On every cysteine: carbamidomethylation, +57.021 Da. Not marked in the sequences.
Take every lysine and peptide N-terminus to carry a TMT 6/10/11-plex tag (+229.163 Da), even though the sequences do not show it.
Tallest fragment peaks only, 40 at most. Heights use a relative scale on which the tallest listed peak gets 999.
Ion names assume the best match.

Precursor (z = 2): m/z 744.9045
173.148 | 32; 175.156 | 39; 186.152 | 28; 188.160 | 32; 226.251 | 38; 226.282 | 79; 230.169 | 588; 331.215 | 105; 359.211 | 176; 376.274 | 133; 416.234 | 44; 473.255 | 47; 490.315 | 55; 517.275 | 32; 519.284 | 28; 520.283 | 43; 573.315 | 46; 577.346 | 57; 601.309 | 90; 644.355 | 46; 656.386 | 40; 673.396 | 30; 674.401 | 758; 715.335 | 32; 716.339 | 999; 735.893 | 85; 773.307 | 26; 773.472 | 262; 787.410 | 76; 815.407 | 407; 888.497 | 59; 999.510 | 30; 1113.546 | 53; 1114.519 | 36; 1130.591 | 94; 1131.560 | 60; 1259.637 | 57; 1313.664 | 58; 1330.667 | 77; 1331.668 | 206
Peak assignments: 376.27 y1 +K | 490.32 y2 +N | 577.35 y3 +S | 674.40 y4 +P | 773.47 y5 +V | 888.50 y6 +D | 1130.59 y9 +GGQ | 359.21 b1 +E | 416.23 b2 +G | 473.26 b3 +G | 601.31 b4 +Q | 716.34 b5 +D | 815.41 b6 +V | 1113.55 b9 +PSN | 656.39 y4-H2O | 331.22 a1 | 573.32 a4 | 787.41 a6 | 735.89 p-H2O(2+) | 230.17 tag ion
Rank 1: EGGQDVPSNK - secure, 99%
Mods: only the fixed ones | Monoisotopic mass: 1487.7986 Da | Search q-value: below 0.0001 | Protein: F-box-like/WD repeat-containing protein TBL1XR1 (TBL1XR1, Q9BZK7) | Residues: 217-226 | Species: Homo sapiens | Measured neutral mass: 1487.794 Da

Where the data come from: Biological source: Homo sapiens. Sample details: strain: SaOS-2; material: osteosarcoma cells; tmt mix: MST4 overexpression and empty vector control, three replicates each. Proteolysis was carried out with trypsin. Instrument = Orbitrap Fusion; fragmentation = HCD.